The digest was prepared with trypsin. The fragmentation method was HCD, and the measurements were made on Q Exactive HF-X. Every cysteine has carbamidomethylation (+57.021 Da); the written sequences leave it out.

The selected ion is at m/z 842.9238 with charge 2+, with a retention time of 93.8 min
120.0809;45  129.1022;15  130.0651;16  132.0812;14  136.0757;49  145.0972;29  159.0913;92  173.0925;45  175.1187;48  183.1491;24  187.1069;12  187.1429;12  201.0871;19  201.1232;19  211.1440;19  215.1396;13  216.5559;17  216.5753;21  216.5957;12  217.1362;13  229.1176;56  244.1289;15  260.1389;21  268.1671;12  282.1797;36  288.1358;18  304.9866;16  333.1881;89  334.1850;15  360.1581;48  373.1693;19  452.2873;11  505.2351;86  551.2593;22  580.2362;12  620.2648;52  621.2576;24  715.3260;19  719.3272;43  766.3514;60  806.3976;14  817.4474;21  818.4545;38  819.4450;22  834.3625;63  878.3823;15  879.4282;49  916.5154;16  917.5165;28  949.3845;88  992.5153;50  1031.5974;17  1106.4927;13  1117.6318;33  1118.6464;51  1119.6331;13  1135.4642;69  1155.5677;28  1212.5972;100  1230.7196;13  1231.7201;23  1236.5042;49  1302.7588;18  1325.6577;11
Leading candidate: IDMIGYLISQGFGDR (high)
Modified residues: none
Molecular formula: C75H117N19O23S
Share of listed intensity explained: 28%
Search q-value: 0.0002
Order not shown by the fragments: I1-D2, S9-Q10, G11-D14
Interpreted peaks:
immonium F 120.0809
immonium Y 136.0757
y1 175.1187
a2 201.1232
b2 229.1176
b3 360.1581
y5 551.2593
y7 766.3514
y8 879.4282
y9 992.5153
y10 1155.5677
y11 1212.5972